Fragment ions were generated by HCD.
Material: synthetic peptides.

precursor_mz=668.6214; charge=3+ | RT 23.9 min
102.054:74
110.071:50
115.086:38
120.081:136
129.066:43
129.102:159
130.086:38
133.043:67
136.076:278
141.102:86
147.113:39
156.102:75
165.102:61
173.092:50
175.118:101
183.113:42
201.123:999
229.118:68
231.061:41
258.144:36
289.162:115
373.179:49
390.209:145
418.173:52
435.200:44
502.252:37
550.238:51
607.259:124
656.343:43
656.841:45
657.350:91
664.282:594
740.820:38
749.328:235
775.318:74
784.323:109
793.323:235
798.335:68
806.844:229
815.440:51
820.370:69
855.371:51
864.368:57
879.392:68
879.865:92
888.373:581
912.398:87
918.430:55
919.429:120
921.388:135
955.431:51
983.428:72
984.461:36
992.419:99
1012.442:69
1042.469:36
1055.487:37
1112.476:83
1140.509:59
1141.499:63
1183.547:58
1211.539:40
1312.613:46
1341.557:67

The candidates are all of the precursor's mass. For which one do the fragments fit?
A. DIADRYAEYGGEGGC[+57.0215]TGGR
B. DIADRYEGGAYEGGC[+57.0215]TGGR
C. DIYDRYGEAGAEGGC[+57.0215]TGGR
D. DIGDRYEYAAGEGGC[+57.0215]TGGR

The answer is C. b and y ions matched: 10 for A, 10 for B, 18 for C and 13 for D.

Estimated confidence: 99%
Labelled peaks:
- 102.054: Imm-E
- 129.066: int(AG)
- 133.043: Imm-C(cam)
- 136.076: Imm-Y
- 175.118: y1
- 201.123: a2
- 229.118: b2
- 289.162: y3
- 373.179: y4-NH3
- 390.209: y4
- 435.200: int(YDR)
- 550.238: y5
- 607.259: y6
- 664.282: y7
- 740.820: y15-NH3++
- 749.328: y15++
- 775.318: y8-H2O
- 793.323: y8
- 798.335: y16-NH3++
- 806.844: y16++
- 864.368: y9
- 879.865: y17-NH3++
- 888.373: y17++
- 921.388: y10
- 992.419: y11
- 1012.442: b8
- 1140.509: b10
- 1211.539: b11
- 1341.557: y14